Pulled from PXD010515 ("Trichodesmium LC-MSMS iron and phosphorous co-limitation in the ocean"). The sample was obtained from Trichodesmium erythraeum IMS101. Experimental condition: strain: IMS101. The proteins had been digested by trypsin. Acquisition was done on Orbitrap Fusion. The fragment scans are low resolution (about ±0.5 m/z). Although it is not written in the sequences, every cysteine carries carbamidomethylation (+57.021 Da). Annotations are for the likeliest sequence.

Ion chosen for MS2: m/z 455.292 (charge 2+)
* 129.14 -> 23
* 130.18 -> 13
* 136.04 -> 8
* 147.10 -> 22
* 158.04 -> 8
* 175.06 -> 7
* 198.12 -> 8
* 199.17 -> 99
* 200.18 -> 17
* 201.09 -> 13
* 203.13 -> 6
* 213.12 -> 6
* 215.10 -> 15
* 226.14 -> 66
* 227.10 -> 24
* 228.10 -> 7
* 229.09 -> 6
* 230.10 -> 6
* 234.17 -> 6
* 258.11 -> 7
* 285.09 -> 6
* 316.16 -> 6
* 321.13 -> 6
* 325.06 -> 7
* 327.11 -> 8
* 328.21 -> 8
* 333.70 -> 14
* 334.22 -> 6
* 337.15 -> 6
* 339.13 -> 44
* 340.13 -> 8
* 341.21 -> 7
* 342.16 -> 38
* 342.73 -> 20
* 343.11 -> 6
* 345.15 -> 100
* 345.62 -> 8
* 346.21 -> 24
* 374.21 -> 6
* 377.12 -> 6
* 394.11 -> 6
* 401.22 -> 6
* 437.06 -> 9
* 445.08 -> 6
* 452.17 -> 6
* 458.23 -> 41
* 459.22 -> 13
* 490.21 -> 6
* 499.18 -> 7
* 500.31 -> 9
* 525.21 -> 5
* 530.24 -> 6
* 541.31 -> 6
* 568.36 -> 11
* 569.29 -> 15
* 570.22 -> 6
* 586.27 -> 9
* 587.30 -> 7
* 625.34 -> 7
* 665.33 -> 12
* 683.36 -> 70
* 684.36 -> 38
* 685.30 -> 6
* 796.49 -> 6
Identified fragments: 147.10: y(1) +K, 345.15: y(3) +PT, 458.23: y(4) +L, 586.27: y(5) +Q, 683.36: y(6) +P, 342.16: y(6)^2, 796.49: y(7) +L, 227.10: b(2) +IL, 452.17: b(4) +PQ, 129.14: y(1)-H2O, 327.11: y(3)-H2O, 328.21: y(3)-NH3, 568.36: y(5)-H2O, 569.29: y(5)-NH3, 665.33: y(6)-H2O, 199.17: a(2), 459.22: y(4)+i, 570.22: y(5)-NH3+i, 684.36: y(6)+i
Possible sequences:
  ILPQLPTK [99%]
Chemical formula: C43H76N10O11
Share of listed intensity explained: 54%
Bond coverage: 6 of 7
Protein match: inositol-phosphate phosphatase (Tery_4756, Q10VL4)
Location: 174-181
Organism: Trichodesmium erythraeum
Precursor neutral mass: 908.569 Da
Order taken from the database: P6-T7